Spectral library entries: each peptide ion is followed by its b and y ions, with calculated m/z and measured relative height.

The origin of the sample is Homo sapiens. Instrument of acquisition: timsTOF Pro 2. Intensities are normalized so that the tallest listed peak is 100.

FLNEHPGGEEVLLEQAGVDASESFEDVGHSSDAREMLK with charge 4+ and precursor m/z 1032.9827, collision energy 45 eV
BEGIN PEAKS
375.203 <80.8> b3+
555.746 <80.2> b10++
605.280 <42.4> b11++
641.304 <36.0> b5+
661.822 <32.0> b12++
665.333 <89.6> y12++
718.364 <100.0> b13++
747.418 <36.6> y6+
782.886 <63.4> b14++
846.915 <44.8> b15++
862.445 <44.8> y7+
882.434 <39.5> b16++
904.418 <30.2> y16++
910.944 <44.8> b17++
949.477 <23.3> y8+
960.479 <75.0> b18++
968.939 <32.0> y17++
1012.455 <29.1> y18++
1017.992 <18.0> b19++
1047.974 <26.7> y19++
1105.487 <40.1> y20++
1110.485 <32.6> b10+
1155.021 <31.4> y21++
1183.532 <44.2> y22++
1209.553 <5.8> b11+
1219.050 <68.0> y23++
1230.590 <27.9> y11+
1283.080 <27.3> y24++
1322.638 <5.2> b12+
1329.658 <33.1> y12+
1347.601 <47.1> y25++
1404.143 <31.4> y26++
1435.722 <27.3> b13+
1460.685 <45.9> y27++
1564.764 <20.3> b14+
END PEAKS

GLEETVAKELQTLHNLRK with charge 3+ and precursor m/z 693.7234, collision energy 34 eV
BEGIN PEAKS
300.155 <37.6> b3+
303.214 <56.7> y2+
334.204 <81.5> y5++
416.298 <66.9> y3+
429.198 <26.1> b4+
530.246 <30.6> b5+
530.341 <28.0> y4+
561.841 <54.2> y9++
626.362 <61.1> y10++
629.314 <40.1> b6+
667.400 <46.5> y5+
690.410 <51.6> y11++
700.351 <17.8> b7+
725.928 <42.0> y12++
775.462 <52.2> y13++
780.484 <57.3> y6+
825.986 <61.1> y14++
828.446 <25.5> b8+
832.436 <100.0> b15++
881.532 <34.4> y7+
890.507 <58.0> y15++
955.029 <30.6> y16++
957.489 <25.5> b9+
1009.590 <40.8> y8+
1070.573 <23.6> b10+
1122.674 <52.2> y9+
1251.717 <28.0> y10+
END PEAKS

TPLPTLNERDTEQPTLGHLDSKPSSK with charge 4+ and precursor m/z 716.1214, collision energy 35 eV
BEGIN PEAKS
312.192 <86.2> b3+
633.357 <94.7> y6+
683.870 <79.8> y13++
684.344 <100.0> b12++
748.384 <81.9> y7+
847.423 <81.9> b15++
998.527 <91.5> y9+
1366.733 <9.6> y13+
END PEAKS

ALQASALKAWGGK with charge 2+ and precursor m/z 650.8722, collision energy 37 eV
BEGIN PEAKS
261.156 <43.9> y3+
313.187 <72.0> b3+
447.235 <79.5> y4+
471.256 <64.4> b5+
518.272 <100.0> y5+
646.367 <85.6> y6+
759.451 <47.0> y7+
830.488 <28.0> y8+
854.509 <56.8> b9+
917.520 <72.0> y9+
988.557 <60.6> y10+
1040.589 <55.3> b10+
1116.616 <53.0> y11+
END PEAKS

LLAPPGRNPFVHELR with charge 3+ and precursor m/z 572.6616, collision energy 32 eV
BEGIN PEAKS
227.175 <29.6> b2+
288.203 <51.9> y2+
298.213 <49.5> b3+
417.246 <29.2> y3+
449.251 <29.2> y7++
458.772 <40.7> b9++
532.306 <46.8> b10++
554.305 <31.5> y4+
584.323 <44.9> y9++
612.833 <58.8> y10++
653.373 <37.5> y5+
661.360 <33.3> y11++
709.886 <100.0> y12++
745.405 <57.9> y13++
801.947 <42.6> y14++
819.484 <18.1> b8+
897.494 <22.2> y7+
1011.537 <22.7> y8+
1063.605 <22.7> b10+
1162.673 <34.7> b11+
END PEAKS

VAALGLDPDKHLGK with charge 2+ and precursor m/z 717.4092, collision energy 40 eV
BEGIN PEAKS
242.150 <73.9> b3+
317.218 <80.2> y3+
355.234 <50.4> b4+
412.255 <54.9> b5+
454.277 <100.0> y4+
525.340 <37.8> b6+
582.372 <50.4> y5+
640.366 <42.3> b7+
697.399 <43.2> y6+
794.452 <93.7> y7+
909.479 <84.7> y8+
980.541 <54.9> b10+
1022.563 <80.2> y9+
1079.584 <62.2> y10+
1117.600 <84.7> b11+
1192.668 <8.1> y11+
1230.684 <64.0> b12+
1263.706 <45.9> y12+
END PEAKS

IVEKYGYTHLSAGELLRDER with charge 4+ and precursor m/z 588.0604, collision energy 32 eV
BEGIN PEAKS
304.162 <83.3> y2+
419.188 <51.3> y3+
427.226 <39.3> b7++
529.783 <62.0> y9++
546.280 <46.0> b9++
573.299 <100.0> y10++
575.290 <32.0> y4+
602.822 <74.7> b10++
629.841 <47.3> y11++
633.361 <55.3> b5+
698.371 <88.7> y12++
748.894 <80.7> y13++
801.458 <34.7> y6+
830.426 <39.3> y14++
831.430 <38.0> b15++
853.445 <40.7> b7+
858.937 <74.7> y15++
940.469 <52.7> y16++
954.493 <34.0> b8+
987.522 <17.3> y8+
1091.552 <29.3> b9+
1145.591 <40.7> y10+
END PEAKS

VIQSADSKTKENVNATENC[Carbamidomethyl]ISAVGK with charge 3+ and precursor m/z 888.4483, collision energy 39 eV
BEGIN PEAKS
341.218 <10.5> b3+
374.240 <61.0> y4+
594.317 <9.5> b11++
632.304 <88.4> y12++
651.338 <83.2> b12++
700.873 <91.6> b13++
734.387 <100.0> y7+
757.894 <43.2> b14++
793.413 <82.1> b15++
803.380 <93.7> y15++
843.936 <36.8> b16++
848.429 <9.5> y8+
977.472 <51.6> y9+
1058.584 <48.4> b10+
1078.520 <24.2> y10+
1118.547 <72.6> y21++
1149.557 <42.1> y11+
1162.063 <86.3> y22++
1226.093 <57.9> y23++
1230.605 <21.1> b23++
1263.600 <65.3> y12+
END PEAKS

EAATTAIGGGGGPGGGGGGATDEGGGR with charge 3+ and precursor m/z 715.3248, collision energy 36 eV
BEGIN PEAKS
373.172 <34.5> b4+
474.219 <81.4> b5+
715.306 <8.8> y19++
715.362 <100.0> b8+
835.878 <94.7> y22++
886.401 <100.0> y23++
886.427 <77.0> b11+
1154.544 <8.0> b15+
1258.541 <46.9> y16+
END PEAKS

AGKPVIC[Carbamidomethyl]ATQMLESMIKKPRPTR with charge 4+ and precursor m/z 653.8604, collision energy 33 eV
BEGIN PEAKS
257.161 <19.0> b3+
283.687 <18.4> b6++
313.690 <18.6> y5++
354.214 <24.6> b4+
363.702 <21.4> b7++
373.219 <11.2> y3+
377.738 <41.9> y6++
399.221 <15.1> b8++
441.785 <35.6> y7++
449.744 <9.5> b9++
453.282 <8.6> b5+
498.327 <14.3> y8++
513.774 <12.5> b10++
529.320 <12.1> y4+
563.848 <13.2> y9++
566.366 <34.8> b6+
579.294 <14.0> b11++
607.364 <50.5> y10++
626.373 <7.6> y5+
635.836 <27.4> b12++
671.885 <70.2> y11++
700.357 <12.7> b13++
726.397 <19.2> b7+
728.427 <100.0> y12++
754.468 <11.7> y6+
793.947 <54.7> y13++
797.434 <19.7> b8+
809.393 <15.5> b15++
857.976 <33.7> y14++
882.563 <9.7> y7+
898.482 <38.5> b9+
908.500 <42.8> y15++
929.983 <17.5> b17++
944.019 <16.8> y16++
994.031 <14.3> b18++
995.647 <11.9> y8+
1024.034 <37.6> y17++
1026.540 <19.0> b10+
1080.576 <20.9> y18++
1130.110 <6.1> y19++
1157.581 <7.4> b11+
1399.707 <8.9> b13+
END PEAKS

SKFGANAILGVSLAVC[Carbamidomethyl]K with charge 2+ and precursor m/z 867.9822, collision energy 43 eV
BEGIN PEAKS
307.143 <56.0> y2+
363.203 <70.7> b3+
406.212 <79.8> y3+
420.224 <83.5> b4+
477.249 <33.0> y4+
491.261 <56.9> b5+
590.333 <28.4> y5+
605.304 <46.8> b6+
676.341 <76.1> b7+
677.365 <74.3> y6+
776.433 <56.9> y7+
789.425 <50.4> b8+
833.455 <22.9> y8+
902.509 <57.8> b9+
946.539 <100.0> y9+
959.531 <54.2> b10+
1058.599 <66.1> b11+
1059.623 <68.8> y10+
1130.660 <53.2> y11+
1145.631 <79.8> b12+
1244.703 <43.1> y12+
1258.715 <58.7> b13+
1315.740 <18.3> y13+
1329.753 <47.7> b14+
1372.762 <55.0> y14+
1428.821 <39.5> b15+
1519.830 <53.2> y15+
END PEAKS

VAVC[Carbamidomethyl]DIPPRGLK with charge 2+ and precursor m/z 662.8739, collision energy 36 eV
BEGIN PEAKS
260.197 <34.2> y2+
270.181 <47.3> b3+
545.239 <39.6> b5+
570.372 <45.9> y5+
658.323 <23.0> b6+
667.425 <94.6> y6+
780.509 <33.3> y7+
895.536 <51.4> y8+
1055.567 <100.0> y9+
1154.635 <33.3> y10+
1178.635 <4.1> b11+
END PEAKS